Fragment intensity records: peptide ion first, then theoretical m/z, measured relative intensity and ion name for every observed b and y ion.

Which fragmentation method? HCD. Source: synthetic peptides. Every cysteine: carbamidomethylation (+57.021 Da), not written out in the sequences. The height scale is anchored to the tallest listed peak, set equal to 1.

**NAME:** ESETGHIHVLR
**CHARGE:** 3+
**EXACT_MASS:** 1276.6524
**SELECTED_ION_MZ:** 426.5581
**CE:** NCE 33
peak	Ion m/z	RA	Annotation
1	175.119	0.53	y1+
2	217.082	0.12	b2+
3	262.669	0.15	y4++
4	288.203	0.26	y2+
5	319.211	0.12	y5++
6	387.271	0.42	y3+
7	387.740	0.42	y6++
8	416.251	0.63	y7++
9	466.775	0.70	y8++
10	524.330	1.00	y4+
11	531.296	0.21	y9++
12	574.812	0.20	y10++
13	637.414	0.50	y5+
END

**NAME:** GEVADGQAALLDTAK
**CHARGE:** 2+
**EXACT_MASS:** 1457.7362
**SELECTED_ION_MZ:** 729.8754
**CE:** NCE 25
peak	Ion m/z	RA	Annotation
1	147.113	0.05	y1+
2	187.071	0.51	b2+
3	218.150	0.05	y2+
4	286.140	0.89	b3+
5	319.198	0.16	y3+
6	357.177	0.23	b4+
7	434.225	0.32	y4+
8	472.204	0.14	b5+
9	529.225	0.02	b6+
10	547.309	0.31	y5+
11	551.791	0.02	y11++
12	587.309	0.13	y12++
13	636.843	0.24	y13++
14	657.284	0.09	b7+
15	660.393	0.30	y6+
16	728.321	0.13	b8+
17	731.430	0.54	y7+
18	799.358	0.07	b9+
19	802.467	0.76	y8+
20	912.442	0.06	b10+
21	930.525	0.19	y9+
22	987.547	0.76	y10+
23	1025.526	0.02	b11+
24	1102.574	1.00	y11+
25	1173.611	0.87	y12+
26	1272.679	0.11	y13+
END

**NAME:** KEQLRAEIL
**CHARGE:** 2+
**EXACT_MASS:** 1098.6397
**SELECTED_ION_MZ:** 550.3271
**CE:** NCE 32
peak	Ion m/z	RA	Annotation
1	132.102	0.17	y1+
2	245.186	0.13	y2+
3	258.145	0.07	b2+
4	328.198	0.02	b5++
5	363.716	0.02	b6++
6	386.203	0.03	b3+
7	428.238	0.72	b7++
8	484.780	0.56	b8++
9	499.287	0.02	b4+
10	601.367	0.14	y5+
11	655.389	0.05	b5+
12	714.451	0.24	y6+
13	726.426	0.03	b6+
14	842.509	0.76	y7+
15	855.468	0.44	b7+
16	968.552	0.15	b8+
17	971.552	1.00	y8+
END

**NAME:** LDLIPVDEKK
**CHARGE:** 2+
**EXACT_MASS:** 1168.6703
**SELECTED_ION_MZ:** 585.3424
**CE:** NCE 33
peak	Ion m/z	RA	Annotation
1	147.113	0.22	y1+
2	229.118	0.27	b2+
3	275.208	0.10	y2+
4	342.202	0.64	b3+
5	358.203	0.07	y6++
6	404.250	0.04	y3+
7	414.745	0.02	y7++
8	455.286	0.04	b4+
9	519.277	0.08	y4+
10	618.346	0.04	y5+
11	715.398	1.00	y6+
12	828.483	0.09	y7+
13	941.567	0.04	y8+
14	1056.594	0.03	y9+
END

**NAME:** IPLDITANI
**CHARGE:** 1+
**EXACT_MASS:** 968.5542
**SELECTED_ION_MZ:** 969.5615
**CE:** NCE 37
peak	Ion m/z	RA	Annotation
1	211.144	0.54	b2+
2	246.145	0.06	y2+
3	324.228	0.06	b3+
4	439.255	1.00	b4+
5	552.339	0.06	b5+
6	653.387	0.02	b6+
7	724.424	0.01	b7+
8	838.467	0.01	b8+
END

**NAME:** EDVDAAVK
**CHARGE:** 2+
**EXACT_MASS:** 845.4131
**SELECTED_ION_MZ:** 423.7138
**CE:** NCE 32
peak	Ion m/z	RA	Annotation
1	147.113	0.48	y1+
2	245.077	0.16	b2+
3	246.181	0.56	y2+
4	301.679	0.04	y6++
5	317.218	0.34	y3+
6	388.255	0.46	y4+
7	503.282	1.00	y5+
8	602.351	0.23	y6+
9	717.378	0.08	y7+
END

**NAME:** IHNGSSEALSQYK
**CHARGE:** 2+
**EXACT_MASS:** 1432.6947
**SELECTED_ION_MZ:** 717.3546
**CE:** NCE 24
peak	Ion m/z	RA	Annotation
1	147.113	0.04	y1+
2	251.150	1.00	b2+
3	310.176	0.08	y2+
4	365.193	0.19	b3+
5	422.215	0.04	b4+
6	438.235	0.03	y3+
7	455.225	0.01	b9++
8	509.247	0.05	b5+
9	525.267	0.13	y4+
10	562.770	0.02	b11++
11	596.279	0.01	b6+
12	638.351	0.04	y5+
13	644.302	0.02	b12++
14	660.813	0.93	y12++
15	725.321	0.04	b7+
16	796.358	0.05	b8+
17	838.430	0.04	y7+
18	909.442	0.09	b9+
19	925.463	0.07	y8+
20	996.474	0.02	b10+
21	1012.495	0.05	y9+
22	1069.516	0.25	y10+
23	1124.533	0.05	b11+
24	1183.559	0.97	y11+
25	1287.596	0.03	b12+
26	1320.618	0.01	y12+
END

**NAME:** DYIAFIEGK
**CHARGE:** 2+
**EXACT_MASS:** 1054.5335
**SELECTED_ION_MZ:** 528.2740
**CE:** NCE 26
peak	Ion m/z	RA	Annotation
1	147.113	0.01	y1+
2	204.134	0.08	y2+
3	279.098	0.67	b2+
4	297.168	0.01	y5++
5	333.177	0.10	y3+
6	389.229	0.06	y7++
7	392.182	0.18	b3+
8	446.261	0.11	y4+
9	463.219	0.06	b4+
10	470.761	0.01	y8++
11	593.329	0.34	y5+
12	610.287	0.02	b5+
13	664.366	1.00	y6+
14	723.371	0.01	b6+
15	777.451	0.69	y7+
16	852.414	0.01	b7+
17	940.514	0.01	y8+
END

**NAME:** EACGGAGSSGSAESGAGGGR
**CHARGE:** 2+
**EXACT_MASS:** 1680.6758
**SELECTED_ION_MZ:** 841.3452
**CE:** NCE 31
peak	Ion m/z	RA	Annotation
1	289.162	0.08	y3+
2	346.183	0.16	y4+
3	361.118	0.12	b3+
4	417.220	0.09	y5+
5	474.242	0.16	y6+
6	475.161	0.07	b5+
7	546.198	0.08	b6+
8	561.274	0.32	y7+
9	603.219	0.08	b7+
10	690.317	0.18	y8+
11	741.305	0.32	y18++
12	761.354	0.25	y9+
13	848.386	0.18	y10+
14	905.407	0.56	y11+
15	992.439	0.57	y12+
16	1079.471	0.39	y13+
17	1136.493	1.00	y14+
18	1207.530	0.25	y15+
19	1264.551	0.24	y16+
20	1321.573	0.39	y17+
END

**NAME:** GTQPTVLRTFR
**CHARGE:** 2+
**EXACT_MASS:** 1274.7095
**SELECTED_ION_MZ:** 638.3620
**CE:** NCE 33
peak	Ion m/z	RA	Annotation
1	159.076	0.14	b2+
2	175.119	0.80	y1+
3	287.135	0.17	b3+
4	322.187	0.13	y2+
5	384.188	0.08	b4+
6	423.235	0.19	y3+
7	495.298	1.00	y8++
8	551.306	0.10	b10++
9	559.327	0.32	y9++
10	609.851	0.11	y10++
11	692.420	0.10	y5+
12	954.537	0.16	b9+
13	989.589	0.74	y8+
14	1101.605	0.26	b10+
END

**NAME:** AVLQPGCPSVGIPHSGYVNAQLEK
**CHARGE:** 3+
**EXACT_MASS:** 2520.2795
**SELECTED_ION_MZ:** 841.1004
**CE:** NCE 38
peak	Ion m/z	RA	Annotation
1	147.113	0.31	y1+
2	171.113	1.00	b2+
3	276.155	0.13	y2+
4	284.197	0.44	b3+
5	389.239	0.17	y3+
6	412.255	0.05	b4+
7	517.298	0.09	y4+
8	588.335	0.09	y5+
9	623.315	0.13	y11++
10	671.841	0.10	y12++
11	702.378	0.19	y6+
12	801.446	0.06	y7+
13	898.471	0.04	y17++
14	1021.531	0.16	y9+
15	1108.563	0.24	y10+
16	1245.622	0.10	y11+
17	1342.675	0.45	y12+
18	1512.781	0.09	y14+
END